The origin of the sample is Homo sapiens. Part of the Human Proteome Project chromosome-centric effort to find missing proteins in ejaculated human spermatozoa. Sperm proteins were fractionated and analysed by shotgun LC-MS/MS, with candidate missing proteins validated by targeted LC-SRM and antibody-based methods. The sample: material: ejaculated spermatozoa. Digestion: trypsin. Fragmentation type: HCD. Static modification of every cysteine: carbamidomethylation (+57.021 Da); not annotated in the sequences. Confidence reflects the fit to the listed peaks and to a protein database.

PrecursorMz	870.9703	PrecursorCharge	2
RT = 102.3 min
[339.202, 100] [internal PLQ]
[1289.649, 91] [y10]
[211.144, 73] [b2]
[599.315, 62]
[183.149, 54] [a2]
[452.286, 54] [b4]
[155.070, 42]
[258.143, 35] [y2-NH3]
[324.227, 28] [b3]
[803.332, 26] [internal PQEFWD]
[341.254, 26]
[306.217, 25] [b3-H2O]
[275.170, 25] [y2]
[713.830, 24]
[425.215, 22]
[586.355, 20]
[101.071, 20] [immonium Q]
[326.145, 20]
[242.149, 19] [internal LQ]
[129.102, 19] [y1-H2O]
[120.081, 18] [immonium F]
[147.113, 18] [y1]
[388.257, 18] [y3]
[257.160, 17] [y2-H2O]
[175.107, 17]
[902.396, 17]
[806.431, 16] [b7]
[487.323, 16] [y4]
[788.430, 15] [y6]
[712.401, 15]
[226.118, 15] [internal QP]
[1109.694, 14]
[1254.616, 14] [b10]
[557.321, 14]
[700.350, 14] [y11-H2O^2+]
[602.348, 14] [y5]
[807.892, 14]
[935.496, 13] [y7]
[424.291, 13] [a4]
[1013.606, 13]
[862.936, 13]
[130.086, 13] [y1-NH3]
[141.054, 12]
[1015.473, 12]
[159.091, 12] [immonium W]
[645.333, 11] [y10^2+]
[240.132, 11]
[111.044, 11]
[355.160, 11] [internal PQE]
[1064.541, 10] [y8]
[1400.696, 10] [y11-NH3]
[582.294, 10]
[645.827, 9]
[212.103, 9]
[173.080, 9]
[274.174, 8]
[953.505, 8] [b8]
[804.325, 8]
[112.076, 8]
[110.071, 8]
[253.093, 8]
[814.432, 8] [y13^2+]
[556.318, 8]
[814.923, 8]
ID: LPLQPQEFWDVIQK, 99%
Modifications: none; Taxon: Homo sapiens